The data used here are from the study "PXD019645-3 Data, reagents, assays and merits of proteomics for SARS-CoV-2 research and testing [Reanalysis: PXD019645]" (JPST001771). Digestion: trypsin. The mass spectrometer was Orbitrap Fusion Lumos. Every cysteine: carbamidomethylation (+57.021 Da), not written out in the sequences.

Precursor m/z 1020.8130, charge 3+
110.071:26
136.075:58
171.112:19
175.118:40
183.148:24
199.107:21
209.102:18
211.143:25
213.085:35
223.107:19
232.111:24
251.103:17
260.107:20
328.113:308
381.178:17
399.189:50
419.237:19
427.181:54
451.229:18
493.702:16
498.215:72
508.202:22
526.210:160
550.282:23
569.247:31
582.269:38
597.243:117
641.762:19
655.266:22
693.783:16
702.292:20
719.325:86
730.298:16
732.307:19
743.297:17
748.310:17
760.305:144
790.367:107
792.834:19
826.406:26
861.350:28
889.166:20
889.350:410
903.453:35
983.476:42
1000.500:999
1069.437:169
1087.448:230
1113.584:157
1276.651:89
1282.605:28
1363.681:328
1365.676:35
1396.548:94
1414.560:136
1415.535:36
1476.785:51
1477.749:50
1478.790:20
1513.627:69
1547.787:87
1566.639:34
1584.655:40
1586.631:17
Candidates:
#1 CVEHAYEPTPDDVAISYLPLAHMFER (prob. 0.99)
Modified residues: only the fixed ones
Calculated monoisotopic mass: 3059.4157 Da
Precursor error: +0.5 ppm
Bond coverage: 20 of 25
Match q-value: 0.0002
Precursor neutral mass: 3059.417 Da
Stretches of unproven order: C1-V2, E3-H4, P10-D12, F24-E25
Peak identities: 175.118 -> y1 | 451.229 -> y3 | 582.269 -> y4 | 719.325 -> y5 | 790.367 -> y6 | 903.453 -> y7 | 1000.500 -> y8 | 1113.584 -> y9 | 1276.651 -> y10 | 1363.681 -> y11 | 1547.787 -> y13 | 260.107 -> b2 | 526.210 -> b4 | 597.243 -> b5 | 760.305 -> b6 | 889.350 -> b7 | 493.702 -> b8++ | 1087.448 -> b9 | 1414.560 -> b12 | 1513.627 -> b13 | 1584.655 -> b14 | 792.834 -> b14++ | 702.292 -> y5-NH3 | 983.476 -> y8-NH3 | 508.202 -> b4-H2O | 1069.437 -> b9-H2O | 1396.548 -> b12-H2O | 748.310 -> b13-H2O++ | 1566.639 -> b14-H2O | 232.111 -> a2 | 498.215 -> a4 | 569.247 -> a5 | 732.307 -> a6 | 861.350 -> a7 | 171.112 -> int VA | 183.148 -> int LP-CO | 199.107 -> int PT | 209.102 -> int HA | 211.143 -> int LP | 213.085 -> int PD | 223.107 -> int SY-CO | 251.103 -> int SY | 328.113 -> int PDD | 419.237 -> int PLAH | 427.181 -> int PDDV | 550.282 -> int PLAHM | 110.071 -> Imm-H | 136.075 -> Imm-Y